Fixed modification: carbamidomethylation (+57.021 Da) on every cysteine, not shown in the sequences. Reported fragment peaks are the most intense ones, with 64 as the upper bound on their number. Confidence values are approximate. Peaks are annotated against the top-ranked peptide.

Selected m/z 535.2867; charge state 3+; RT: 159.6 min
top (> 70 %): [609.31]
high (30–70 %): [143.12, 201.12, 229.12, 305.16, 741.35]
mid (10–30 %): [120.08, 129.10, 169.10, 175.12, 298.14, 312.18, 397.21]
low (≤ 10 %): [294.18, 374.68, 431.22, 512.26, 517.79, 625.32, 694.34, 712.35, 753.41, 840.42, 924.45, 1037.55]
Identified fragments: 175.12 is y1 | 312.18 is y2 | 512.26 is y4 | 609.31 is y5 | 305.16 is y5^2 | 924.45 is y8 | 143.12 is a2 | 169.10 is int PA | 201.12 is int SL | 229.12 is int EV | 298.14 is int PAE | 397.21 is int PAEV | 625.32 is int PAEVLD
Peptide: GLPAEVLDSLPAEHR 90%
Formula: C70H114N20O23
Backbone bonds with an ion: 5 of 14
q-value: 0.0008
From protein: tRNA (cytidine(34)-2'-O)-methyltransferase (trmL, Q88CX8)
Protein positions: 109-123
Taxon: Pseudomonas putida
Measured neutral mass: 1602.838 Da
Residues the ladder does not order: G1-L7, D8-L10, A12-E13

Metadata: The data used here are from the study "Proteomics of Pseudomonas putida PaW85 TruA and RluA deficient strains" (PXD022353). The sample material stems from Pseudomonas putida KT2440. Proteolysis was carried out with trypsin. Run on LTQ Orbitrap XL.